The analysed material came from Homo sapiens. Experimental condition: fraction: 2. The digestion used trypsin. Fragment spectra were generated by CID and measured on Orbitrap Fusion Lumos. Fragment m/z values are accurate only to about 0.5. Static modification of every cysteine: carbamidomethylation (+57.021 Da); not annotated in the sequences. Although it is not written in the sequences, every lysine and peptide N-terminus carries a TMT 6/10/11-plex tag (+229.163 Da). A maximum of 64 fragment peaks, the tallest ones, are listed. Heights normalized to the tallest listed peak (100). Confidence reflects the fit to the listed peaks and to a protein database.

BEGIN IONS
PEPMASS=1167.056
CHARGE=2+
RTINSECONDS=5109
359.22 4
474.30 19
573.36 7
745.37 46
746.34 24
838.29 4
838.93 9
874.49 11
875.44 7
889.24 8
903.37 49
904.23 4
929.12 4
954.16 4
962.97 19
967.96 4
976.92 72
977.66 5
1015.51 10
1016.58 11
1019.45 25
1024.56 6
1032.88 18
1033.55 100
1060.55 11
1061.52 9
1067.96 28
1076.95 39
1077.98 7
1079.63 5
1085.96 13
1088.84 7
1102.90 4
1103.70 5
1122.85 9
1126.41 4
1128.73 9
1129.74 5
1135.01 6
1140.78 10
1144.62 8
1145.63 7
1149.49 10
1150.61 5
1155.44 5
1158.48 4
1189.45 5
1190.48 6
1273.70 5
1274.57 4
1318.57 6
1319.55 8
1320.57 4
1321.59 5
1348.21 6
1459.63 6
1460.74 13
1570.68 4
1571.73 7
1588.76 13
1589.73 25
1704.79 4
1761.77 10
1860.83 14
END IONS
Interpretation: EDVGDEGEEEKEFISY [high]
Modified residues: only the fixed ones | Molecular formula: C96[13C]8H155N19[15N]2O39 | Matched intensity: 45% | Protein: Cytoplasmic dynein 1 heavy chain 1 (DYNC1H1, Q14204) | Position in protein: 86-101 | Taxon: Homo sapiens | Termini: one end was not made by the enzyme | Residues whose order the peaks leave open: G4-D5, G7-E8, K11-F13, I14-S15
Fragment ions:
| m/z | ion |
|---|---|
| 1015.51 | y6 |
| 1144.62 | y7 +E |
| 1273.70 | y8 +E |
| 1459.63 | y10 +GE |
| 1588.76 | y11 +E |
| 359.22 | b1 +E |
| 474.30 | b2 +D |
| 573.36 | b3 +V |
| 745.37 | b5 +GD |
| 874.49 | b6 +E |
| 1060.55 | b8 +GE |
| 1189.45 | b9 +E |
| 1318.57 | b10 +E |
| 976.92 | b13(2+) +KEF |
| 1076.95 | b15(2+) +IS |
| 1570.68 | y11-H2O |
| 1571.73 | y11-NH3 |
| 903.37 | a7 or b12(2+) |
| 746.34 | b5 M+1 |
| 875.44 | b6 M+1 |
| 1061.52 | b8 M+1 |
| 1145.63 | y7 M+1 |
| 1274.57 | y8 M+1 |